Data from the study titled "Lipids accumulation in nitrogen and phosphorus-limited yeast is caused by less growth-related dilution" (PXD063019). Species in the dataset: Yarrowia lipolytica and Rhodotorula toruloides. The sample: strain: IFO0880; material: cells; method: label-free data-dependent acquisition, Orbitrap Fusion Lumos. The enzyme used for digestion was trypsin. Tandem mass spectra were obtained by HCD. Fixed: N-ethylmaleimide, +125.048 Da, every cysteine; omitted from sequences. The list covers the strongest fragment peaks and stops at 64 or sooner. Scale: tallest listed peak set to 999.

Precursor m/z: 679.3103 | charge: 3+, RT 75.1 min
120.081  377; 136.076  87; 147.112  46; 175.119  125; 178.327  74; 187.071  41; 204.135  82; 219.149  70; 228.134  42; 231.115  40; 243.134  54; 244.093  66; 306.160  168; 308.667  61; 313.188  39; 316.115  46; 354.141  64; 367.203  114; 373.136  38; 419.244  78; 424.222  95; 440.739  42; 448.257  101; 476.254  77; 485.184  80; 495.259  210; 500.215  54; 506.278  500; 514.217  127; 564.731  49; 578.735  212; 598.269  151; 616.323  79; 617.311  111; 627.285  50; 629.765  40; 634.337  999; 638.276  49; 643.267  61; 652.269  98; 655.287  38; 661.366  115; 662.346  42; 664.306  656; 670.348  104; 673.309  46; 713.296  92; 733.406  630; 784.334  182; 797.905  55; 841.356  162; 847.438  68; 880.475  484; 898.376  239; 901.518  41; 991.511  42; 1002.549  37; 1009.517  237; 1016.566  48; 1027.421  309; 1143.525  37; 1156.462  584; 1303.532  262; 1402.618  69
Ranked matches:
- SEHMIDAGGEEFVQSLMR (confidence 0.99)
Mods: none; Chemical formula: C85H134N24O30S2; Calculated mass: 2034.9139 Da; Precursor error: -2.4 ppm; Matched intensity: 73%; Cleavages seen: 15 of 17; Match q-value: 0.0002; Observed mass: 2034.909 Da
Interpreted peaks: {"immonium F": 120.081, "y1": 175.119, "int. DA": 187.071, "int. VQ": 228.134, "int. DAG": 244.093, "y2": 306.160, "y5-H2O^2+": 308.667, "int. GEE": 316.115, "b3": 354.141, "y6^2+": 367.203, "int. GGEE": 373.136, "y3": 419.244, "y7^2+": 440.739, "b4": 485.184, "y4": 506.278, "b10^2+": 514.217, "b11^2+": 578.735, "b5": 598.269, "y5-H2O": 616.323, "y5-NH3": 617.311, "y5": 634.337, "b12-H2O^2+": 643.267, "b12^2+": 652.269, "p-H2O^3+": 673.309, "b6": 713.296, "y6": 733.406, "b7": 784.334, "b8": 841.356, "y7": 880.475, "b9": 898.376, "y8-H2O": 991.511, "y8": 1009.517, "b10": 1027.421, "b11": 1156.462, "b12": 1303.532}